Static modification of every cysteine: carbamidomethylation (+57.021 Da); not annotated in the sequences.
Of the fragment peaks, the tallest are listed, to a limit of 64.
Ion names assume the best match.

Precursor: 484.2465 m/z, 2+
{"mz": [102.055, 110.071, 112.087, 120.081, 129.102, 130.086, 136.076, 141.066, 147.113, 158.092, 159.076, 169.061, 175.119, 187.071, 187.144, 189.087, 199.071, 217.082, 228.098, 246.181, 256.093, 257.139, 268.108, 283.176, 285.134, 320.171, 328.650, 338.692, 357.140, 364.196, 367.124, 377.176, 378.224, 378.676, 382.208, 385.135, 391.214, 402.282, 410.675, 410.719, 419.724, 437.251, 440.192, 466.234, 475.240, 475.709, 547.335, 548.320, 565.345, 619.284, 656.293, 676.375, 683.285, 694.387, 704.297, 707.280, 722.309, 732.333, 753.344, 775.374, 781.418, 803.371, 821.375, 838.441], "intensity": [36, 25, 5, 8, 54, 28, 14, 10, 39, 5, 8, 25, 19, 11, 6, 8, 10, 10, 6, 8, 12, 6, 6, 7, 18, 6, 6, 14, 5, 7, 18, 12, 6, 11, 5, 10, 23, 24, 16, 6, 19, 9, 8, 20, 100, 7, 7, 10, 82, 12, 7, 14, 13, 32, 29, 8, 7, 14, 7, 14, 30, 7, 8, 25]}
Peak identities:
147.113	y1 +K
246.181	y2 +V
402.282	y3 +R
565.345	y4 +Y
283.176	y4^2
694.387	y5 +E
781.418	y6 +S
391.214	y6^2
838.441	y7 +G
419.724	y7^2
187.071	b2 +EG
722.309	b6
821.375	b7 +V
129.102	y1-H2O
130.086	y1-NH3
547.335	y4-H2O
548.320	y4-NH3
676.375	y5-H2O
338.692	y5-H2O^2
382.208	y6-H2O^2
410.719	y7-H2O^2
169.061	b2-H2O
256.093	b3-H2O
385.135	b4-H2O
704.297	b6-H2O
803.371	b7-H2O
102.055	a1
159.076	a2
475.240	parent-H2O^2
189.087	SE-CO internal
199.071	SE-H2O internal
217.082	SE internal
320.171	YR internal
112.087	imm R-NH3
136.076	imm Y
Peptide call: EGSEYRVK
ID confidence: very high, 99%
Bonds covered: 7 of 7; Source protein: Rho GDP-dissociation inhibitor 2 (ARHGDIB, P52566); Protein positions: 103-110; Measured neutral mass: 966.478 Da

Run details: The material is from Homo sapiens. Recorded for this sample: material: right atrium biopsy; clinical group: mitral valve regurgitation; fraction: 7. Digestion enzyme: trypsin. Instrument: Q Exactive; fragmentation: HCD.